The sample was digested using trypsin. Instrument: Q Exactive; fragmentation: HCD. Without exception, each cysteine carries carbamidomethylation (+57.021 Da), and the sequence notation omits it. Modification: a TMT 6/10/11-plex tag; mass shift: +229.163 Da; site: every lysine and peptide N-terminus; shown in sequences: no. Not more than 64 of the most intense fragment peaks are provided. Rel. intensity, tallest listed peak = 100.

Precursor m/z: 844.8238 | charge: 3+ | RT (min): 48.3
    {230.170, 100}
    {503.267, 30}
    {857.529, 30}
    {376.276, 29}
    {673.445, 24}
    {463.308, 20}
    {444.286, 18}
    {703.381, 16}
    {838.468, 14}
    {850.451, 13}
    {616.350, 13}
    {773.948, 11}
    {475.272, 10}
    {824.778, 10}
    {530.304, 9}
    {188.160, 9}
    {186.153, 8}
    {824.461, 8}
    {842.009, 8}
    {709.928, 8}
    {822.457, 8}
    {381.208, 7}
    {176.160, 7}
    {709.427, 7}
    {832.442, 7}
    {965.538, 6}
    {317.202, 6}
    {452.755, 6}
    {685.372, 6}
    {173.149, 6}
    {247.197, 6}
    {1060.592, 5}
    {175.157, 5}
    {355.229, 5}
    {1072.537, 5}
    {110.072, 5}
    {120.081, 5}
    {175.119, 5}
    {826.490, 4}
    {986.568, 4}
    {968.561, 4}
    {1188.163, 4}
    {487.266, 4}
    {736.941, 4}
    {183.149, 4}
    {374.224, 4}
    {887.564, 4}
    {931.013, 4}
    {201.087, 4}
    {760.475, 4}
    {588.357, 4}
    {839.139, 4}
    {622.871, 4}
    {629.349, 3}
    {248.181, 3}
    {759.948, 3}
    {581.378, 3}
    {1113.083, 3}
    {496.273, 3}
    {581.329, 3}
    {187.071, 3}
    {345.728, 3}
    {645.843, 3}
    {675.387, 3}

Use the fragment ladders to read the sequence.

For precursor m/z 844.8238 and charge 3+: neutral mass 2531.450 Da.

The y ions, taken from the C-terminus, build up from water plus a proton (19.018):
y1 376.276: +357.258 = K(+229.16)
y2 463.308: +87.032 = S
y4 673.445: +210.137 = possibly L/I + P (order not shown)
y5 760.475: +87.030 = S
y6 857.529: +97.054 = P
y7 986.568: +129.039 = E
Subtracting the last y ion from MH+: 1545.89 = an unresolved gap

b ions, from the N-terminus, starting at a proton (1.007):
b1 317.202: +316.195 = S with the terminal +229.16
b2 374.224: +57.022 = G
b3 503.267: +129.043 = E
b4 616.350: +113.083 = L/I
b5 703.381: +87.031 = S
b6 850.451: +147.070 = F
b8 1060.592: +210.141 = possibly L/I + P (order not shown)

b 1060.592 plus y 986.568 differs from the neutral mass plus two protons by 486.30 = possibly E + K(+229.16) (order not shown)

Together the steps give SGELSF<210.141><486.30>EPS<210.137>SK, with each open stretch written as its mass. L stands for leucine or isoleucine, which have the same mass.

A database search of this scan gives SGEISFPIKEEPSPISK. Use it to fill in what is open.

PI weighs 210.137, for the gap of 210.141.
K[TMT6plex]E weighs 486.300, for the gap of 486.30.
PI weighs 210.137, for the gap of 210.137.
Its calculated mass is 2531.446 Da, and the precursor gives 2531.450.

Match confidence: very strong
Peak labels: 120.081 Imm-F; 187.071 internal GE; 230.170 tag ion; 317.202 b1; 374.224 b2; 376.276 y1; 463.308 y2; 475.272 a3; 503.267 b3; 588.357 a4; 616.350 b4; 673.445 y4; 675.387 a5; 685.372 b5-H2O; 703.381 b5; 709.427 b9^2+; 709.928 b9^2+ iso1; 736.941 y9^2+; 760.475 y5; 773.948 b10^2+; 822.457 a6; 826.490 internal PIKEE; 832.442 b6-H2O; 838.468 b11^2+; 839.139 precursor-NH3^3+; 842.009 y11^2+; 850.451 b6; 857.529 y6; 968.561 y7-H2O; 986.568 y7; 1060.592 b8